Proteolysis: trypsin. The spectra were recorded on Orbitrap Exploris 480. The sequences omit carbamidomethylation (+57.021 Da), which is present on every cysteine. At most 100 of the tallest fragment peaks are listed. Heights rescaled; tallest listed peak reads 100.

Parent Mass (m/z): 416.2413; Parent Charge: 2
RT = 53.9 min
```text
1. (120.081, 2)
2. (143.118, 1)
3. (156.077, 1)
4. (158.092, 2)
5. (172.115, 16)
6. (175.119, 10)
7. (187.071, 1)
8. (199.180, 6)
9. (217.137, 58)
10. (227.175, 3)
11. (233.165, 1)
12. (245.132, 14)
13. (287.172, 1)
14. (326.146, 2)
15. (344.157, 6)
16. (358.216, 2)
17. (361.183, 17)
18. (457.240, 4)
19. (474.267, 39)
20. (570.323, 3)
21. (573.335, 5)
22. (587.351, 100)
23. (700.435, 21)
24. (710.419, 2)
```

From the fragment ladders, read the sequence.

A precursor at m/z 416.2413 with charge 2+ means a neutral mass of 830.468 Da.

In the y series, reading runs from the C-terminus and begins at water plus a proton (19.018):
y1 175.119: +156.101 = R
y(n) 361.183: +186.064 = maybe W, or A + D, or E + G; order not shown
y(n) 474.267: +113.084 = L/I
y(n) 587.351: +113.084 = L/I
y(n) 700.435: +113.084 = L/I
Final y -> MH+: 131.04 = M

b ions, from the N-terminus, starting at a proton (1.007):
b2 245.132: +244.125 = maybe F + P, or L/I + M; order not shown
b3 358.216: +113.084 = L/I

That gives MLLL[186.064 Da]R; these steps do not settle the rest. Any L could be I.

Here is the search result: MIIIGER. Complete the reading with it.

GE accounts for the 186.064 gap (calc. 186.064).
The whole peptide comes to 830.468 Da, against 830.468 measured.

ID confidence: 99%
Identified fragments: 158.092: y1-NH3 | 175.119: y1 | 187.071: int GE | 199.180: int II-CO | 217.137: a2 | 227.175: int II | 245.132: b2 | 344.157: y3-NH3 | 358.216: b3 | 361.183: y3 | 457.240: y4-NH3 | 474.267: y4 | 570.323: y5-NH3 | 587.351: y5 | 700.435: y6